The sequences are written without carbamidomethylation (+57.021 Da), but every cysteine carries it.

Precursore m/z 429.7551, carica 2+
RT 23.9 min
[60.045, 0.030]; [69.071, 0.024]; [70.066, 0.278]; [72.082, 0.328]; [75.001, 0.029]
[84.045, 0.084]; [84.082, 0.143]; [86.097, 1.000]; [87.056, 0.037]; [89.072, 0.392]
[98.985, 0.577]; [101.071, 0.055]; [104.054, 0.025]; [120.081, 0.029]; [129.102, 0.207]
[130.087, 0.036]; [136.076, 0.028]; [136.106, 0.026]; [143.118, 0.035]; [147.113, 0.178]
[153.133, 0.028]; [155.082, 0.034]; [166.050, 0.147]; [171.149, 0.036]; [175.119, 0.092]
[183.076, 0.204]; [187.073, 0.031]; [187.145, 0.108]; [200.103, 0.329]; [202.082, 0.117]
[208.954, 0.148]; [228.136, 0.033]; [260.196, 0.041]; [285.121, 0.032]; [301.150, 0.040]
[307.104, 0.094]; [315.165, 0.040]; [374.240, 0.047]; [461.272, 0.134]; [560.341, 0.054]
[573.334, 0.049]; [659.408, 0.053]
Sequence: AQVVSNLK [near certain]
Modifications: none
Calculated mass: 857.4971 Da
Precursor error: -1.7 ppm
Explained intensity: 59%
Bond coverage: 6 of 7
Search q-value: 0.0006
Protein: Talin-1 (TLN1, Q9Y490)
Residues: 1299-1306
Precursor neutral mass: 857.496 Da
Explained peaks:
Imm-S: 60.045
Imm-V: 72.082
Imm-Q-17: 84.045
Imm-K-17: 84.082
Imm-L/I: 86.097
Imm-N: 87.056
Imm-Q: 101.071
y1-18: 129.102
y1-17: 130.087
y1: 147.113
b2-17: 183.076
b2: 200.103
SN internal: 202.082
QV internal: 228.136
y2: 260.196
VSN internal: 301.150
SNL internal: 315.165
y3: 374.240
y4: 461.272
y5: 560.341
y6: 659.408

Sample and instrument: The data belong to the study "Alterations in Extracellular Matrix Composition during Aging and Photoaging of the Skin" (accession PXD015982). Origin (species): Homo sapiens. The study examines how intrinsic aging and photoaging change the proteomic composition of the human dermal extracellular matrix. Skin from six donors in two groups (likely young and aged) was sampled at the hip, the inner arm (sun-protected) and the forearm (sun-exposed). Each sample was split into sequential cellular, soluble ECM and insoluble ECM fractions, which were analysed separately. Sample conditions: material: skin, forearm (sun-exposed); extract: cellular fraction (NaCl/CHAPS). The protease here was trypsin. Instrument used: LTQ Orbitrap Velos.